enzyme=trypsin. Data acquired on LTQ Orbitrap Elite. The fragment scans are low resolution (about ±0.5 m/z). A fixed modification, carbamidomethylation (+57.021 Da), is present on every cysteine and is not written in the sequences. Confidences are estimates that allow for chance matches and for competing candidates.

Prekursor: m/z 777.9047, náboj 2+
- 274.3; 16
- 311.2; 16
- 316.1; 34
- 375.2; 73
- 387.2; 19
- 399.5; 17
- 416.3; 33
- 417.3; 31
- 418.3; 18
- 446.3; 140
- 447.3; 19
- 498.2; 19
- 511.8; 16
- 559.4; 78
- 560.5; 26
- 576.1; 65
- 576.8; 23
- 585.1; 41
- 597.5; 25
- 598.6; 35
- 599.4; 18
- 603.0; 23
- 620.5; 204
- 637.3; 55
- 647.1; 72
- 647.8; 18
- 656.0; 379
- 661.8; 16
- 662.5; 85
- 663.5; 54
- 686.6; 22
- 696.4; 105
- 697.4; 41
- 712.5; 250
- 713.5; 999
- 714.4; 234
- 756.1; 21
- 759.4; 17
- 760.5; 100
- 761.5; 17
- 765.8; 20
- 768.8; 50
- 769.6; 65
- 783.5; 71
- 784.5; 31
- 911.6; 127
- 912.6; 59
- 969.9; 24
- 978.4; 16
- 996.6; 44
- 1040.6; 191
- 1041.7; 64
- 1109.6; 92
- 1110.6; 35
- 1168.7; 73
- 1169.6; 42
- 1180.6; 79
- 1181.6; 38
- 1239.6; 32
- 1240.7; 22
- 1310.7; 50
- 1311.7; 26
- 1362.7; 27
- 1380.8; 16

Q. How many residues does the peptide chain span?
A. 14 residues in total.

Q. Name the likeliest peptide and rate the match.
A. {"MIAAQEQSHLATVR": 0.99}

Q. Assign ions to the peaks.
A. 656.0 y12²⁺ | 712.5 y13²⁺ | 620.5 y11²⁺ | 1040.6 y9 | 446.3 y4 | 911.6 y8 | 696.4 y6 | 1109.6 b10 | 1180.6 b11 | 559.4 y5 | 1168.7 y10 | 375.2 y3 | 783.5 y7 | 1041.7 y9 M+1 | 912.6 y8 M+1 | 1310.7 y12 | 996.6 b9 | 1169.6 y10 M+1 | 697.4 y6 M+1 | 585.1 y10²⁺ | 1181.6 b11 M+1 | 1110.6 b10 M+1 | 316.1 b3 | 1239.6 y11 | 784.5 y7 M+1 | 1362.7 b13-H2O | 560.5 y5 M+1 | 1311.7 y12 M+1 | 1240.7 y11 M+1 | 447.3 y4 M+1 | 387.2 b4 | 498.2 b5-NH3 | 274.3 y2